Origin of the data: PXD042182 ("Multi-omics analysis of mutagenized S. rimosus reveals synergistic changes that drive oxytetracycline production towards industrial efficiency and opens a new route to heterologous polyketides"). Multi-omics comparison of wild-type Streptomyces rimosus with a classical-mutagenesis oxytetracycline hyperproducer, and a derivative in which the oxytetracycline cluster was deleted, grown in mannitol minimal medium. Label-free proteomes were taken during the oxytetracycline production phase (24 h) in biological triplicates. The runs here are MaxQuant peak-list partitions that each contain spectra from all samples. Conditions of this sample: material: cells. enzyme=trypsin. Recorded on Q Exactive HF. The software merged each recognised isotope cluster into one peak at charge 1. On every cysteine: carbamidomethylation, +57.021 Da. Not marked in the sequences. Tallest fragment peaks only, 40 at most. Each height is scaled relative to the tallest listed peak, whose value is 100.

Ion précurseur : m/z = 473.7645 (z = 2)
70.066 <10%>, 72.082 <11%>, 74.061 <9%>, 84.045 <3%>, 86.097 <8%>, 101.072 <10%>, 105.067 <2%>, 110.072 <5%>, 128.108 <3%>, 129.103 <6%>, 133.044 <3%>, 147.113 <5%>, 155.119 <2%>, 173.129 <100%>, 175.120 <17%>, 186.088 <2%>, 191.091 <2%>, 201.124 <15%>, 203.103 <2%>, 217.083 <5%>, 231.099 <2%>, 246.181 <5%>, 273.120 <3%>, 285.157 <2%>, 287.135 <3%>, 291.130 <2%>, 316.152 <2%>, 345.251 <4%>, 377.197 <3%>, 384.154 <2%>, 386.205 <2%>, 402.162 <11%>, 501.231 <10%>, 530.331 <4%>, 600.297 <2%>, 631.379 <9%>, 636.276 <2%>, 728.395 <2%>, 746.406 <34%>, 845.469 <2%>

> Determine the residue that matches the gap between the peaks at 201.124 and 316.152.
The step is 115.028; aspartate (D) has residue mass 115.027 and matches it.

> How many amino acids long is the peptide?
It contains 9 residues.

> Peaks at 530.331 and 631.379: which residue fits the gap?
Difference 101.048, in line with threonine (T) (residue mass 101.048).

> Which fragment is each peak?
m/z 147.113: y1 +K
m/z 246.181: y2 +V
m/z 345.251: y3 +V
m/z 530.331: y5 +GQ
m/z 631.379: y6 +T
m/z 746.406: y7 +D
m/z 845.469: y8 +V
m/z 201.124: b2 +TV
m/z 316.152: b3 +D
m/z 129.103: y1-H2O
m/z 728.395: y7-H2O
m/z 74.061: a1
m/z 173.129: a2
m/z 186.088: int GQ
m/z 217.083: int DT
m/z 285.157: int GQV
m/z 287.135: int TGQ
m/z 386.205: int TGQV
m/z 402.162: int DTGQ
m/z 72.082: Imm-V
m/z 84.045: Imm-Q-NH3
m/z 101.072: Imm-Q

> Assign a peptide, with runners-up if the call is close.
TVDTGQVVK
Probability correct: 0.99

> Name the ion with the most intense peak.
At m/z 173.129: a2, corresponding to the first 2 residues (TV), charge 1+, minus CO.

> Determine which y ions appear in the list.
y1, y2, y3, y5, y6, y7 and y8.